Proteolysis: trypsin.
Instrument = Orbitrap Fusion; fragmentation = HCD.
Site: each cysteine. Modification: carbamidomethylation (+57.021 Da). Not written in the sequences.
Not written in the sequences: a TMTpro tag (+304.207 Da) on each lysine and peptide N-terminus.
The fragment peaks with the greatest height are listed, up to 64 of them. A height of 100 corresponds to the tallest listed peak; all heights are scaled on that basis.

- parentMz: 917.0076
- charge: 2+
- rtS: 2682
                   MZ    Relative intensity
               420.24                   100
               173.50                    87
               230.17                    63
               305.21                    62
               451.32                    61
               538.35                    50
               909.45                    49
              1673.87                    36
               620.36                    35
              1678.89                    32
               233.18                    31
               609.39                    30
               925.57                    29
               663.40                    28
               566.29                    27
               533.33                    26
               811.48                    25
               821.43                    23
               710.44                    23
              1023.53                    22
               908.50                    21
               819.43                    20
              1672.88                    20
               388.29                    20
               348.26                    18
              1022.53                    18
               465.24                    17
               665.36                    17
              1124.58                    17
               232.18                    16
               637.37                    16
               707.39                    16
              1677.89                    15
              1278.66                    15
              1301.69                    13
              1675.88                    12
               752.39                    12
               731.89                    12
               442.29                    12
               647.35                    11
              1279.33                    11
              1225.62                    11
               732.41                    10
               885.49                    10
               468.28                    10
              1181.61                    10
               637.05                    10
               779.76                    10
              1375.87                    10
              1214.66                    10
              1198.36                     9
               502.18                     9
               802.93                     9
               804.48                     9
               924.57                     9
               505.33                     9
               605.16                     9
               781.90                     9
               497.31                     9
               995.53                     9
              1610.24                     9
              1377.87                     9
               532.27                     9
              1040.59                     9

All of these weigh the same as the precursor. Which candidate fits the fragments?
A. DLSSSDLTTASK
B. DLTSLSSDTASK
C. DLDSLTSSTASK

Candidate A.

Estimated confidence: very high
Peaks accounted for: {"intact tag": 305.21, "b1": 420.24, "y1": 451.32, "a2": 505.33, "b2": 533.33, "y2": 538.35, "y3": 609.39, "b3": 620.36, "b4": 707.39, "y4": 710.44, "y5": 811.48, "precursor-17^2": 908.50, "b6": 909.45, "y6": 924.57, "b7": 1022.53, "b7 13C": 1023.53}